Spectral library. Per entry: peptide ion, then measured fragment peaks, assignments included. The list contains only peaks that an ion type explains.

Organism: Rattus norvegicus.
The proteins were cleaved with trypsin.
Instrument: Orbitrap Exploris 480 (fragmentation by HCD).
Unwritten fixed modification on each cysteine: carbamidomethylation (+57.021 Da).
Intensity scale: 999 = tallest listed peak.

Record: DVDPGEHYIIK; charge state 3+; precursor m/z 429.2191
[129.102,84] = y1-H2O
[130.086,128] = y1-NH3
[147.113,177] = y1
[187.108,999] = a2
[215.103,80] = b2
[260.197,137] = y2
[421.181,86] = internal PGEH
[478.762,486] = y8 2+
[487.194,139] = internal GEHY
[536.352,76] = y4
[584.245,287] = internal PGEHY
[673.397,131] = y5
[697.332,279] = internal PGEHYI
[802.441,112] = y6
[859.465,377] = y7
P(correct): 99%

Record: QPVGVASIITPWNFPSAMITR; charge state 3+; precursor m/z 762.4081
[159.092,32] = imm. W
[256.145,110] = internal PW-CO
[284.140,113] = internal PW
[365.184,78] = b4-NH3
[398.184,201] = internal PWN
[464.252,146] = b5-NH3
[520.293,49] = y4
[535.289,79] = b6-NH3
[545.250,78] = internal PWNF
[591.327,73] = y5
[621.334,112] = b7-H2O
[639.347,54] = b7
[660.335,60] = y11 2+
[678.362,149] = y6
[734.424,131] = b8-H2O
[752.435,137] = b8
[775.413,999] = y7
[847.511,69] = b9-H2O
[848.504,99] = b9-NH3
[865.517,69] = b9
[922.479,250] = y8
[948.553,137] = b10-H2O
[966.570,93] = b10
[1036.522,373] = y9
[1222.605,52] = y10
[1302.648,62] = y11-NH3
[1319.665,235] = y11
P(correct): 99%

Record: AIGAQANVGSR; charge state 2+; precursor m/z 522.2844
[157.134,275] = a2
[185.130,41] = b2
[242.151,96] = b3
[532.287,151] = y5
[603.319,332] = y6
[714.346,77] = y7-NH3
[731.374,234] = y7
[802.412,141] = y8
[842.421,61] = y9-NH3
[859.437,999] = y9
P(correct): 99%